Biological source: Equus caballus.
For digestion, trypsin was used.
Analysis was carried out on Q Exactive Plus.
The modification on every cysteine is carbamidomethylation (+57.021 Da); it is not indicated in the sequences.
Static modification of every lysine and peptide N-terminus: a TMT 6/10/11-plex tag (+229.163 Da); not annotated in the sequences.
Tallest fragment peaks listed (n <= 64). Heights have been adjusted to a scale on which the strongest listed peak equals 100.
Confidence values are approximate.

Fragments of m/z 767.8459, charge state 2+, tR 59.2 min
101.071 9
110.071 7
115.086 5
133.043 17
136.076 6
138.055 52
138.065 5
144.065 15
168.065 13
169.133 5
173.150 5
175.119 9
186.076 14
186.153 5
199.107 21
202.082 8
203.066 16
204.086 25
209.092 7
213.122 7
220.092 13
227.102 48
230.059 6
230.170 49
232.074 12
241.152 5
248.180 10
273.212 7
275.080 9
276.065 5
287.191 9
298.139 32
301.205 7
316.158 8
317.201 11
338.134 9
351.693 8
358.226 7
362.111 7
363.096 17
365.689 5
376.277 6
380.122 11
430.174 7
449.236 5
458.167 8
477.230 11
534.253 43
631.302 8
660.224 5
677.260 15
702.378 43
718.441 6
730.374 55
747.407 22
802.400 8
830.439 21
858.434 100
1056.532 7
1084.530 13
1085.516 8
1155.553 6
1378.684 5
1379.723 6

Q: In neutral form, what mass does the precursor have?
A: A neutral mass of 1533.677 Da follows from (m/z − 1.00728) × 2.

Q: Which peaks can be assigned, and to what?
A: 101.071 Imm-Q; 133.043 Imm-C(cam); 202.082 y2-H2O; 203.066 y2-NH3; 220.092 y2; 230.170 intact tag; 298.139 internal-PEA; 317.201 b1; 362.111 y3-H2O; 363.096 y3-NH3; 380.122 y3; 449.236 a2; 458.167 internal-PEAC; 477.230 b2; 534.253 b3; 631.302 b4; 660.224 y6-NH3; 677.260 y6; 702.378 a5; 730.374 b5; 830.439 a6; 858.434 b6; 1056.532 a8; 1084.530 b8; 1155.553 b9

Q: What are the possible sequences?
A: SCGPVQPEACNS - confident

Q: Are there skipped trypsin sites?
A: It has none.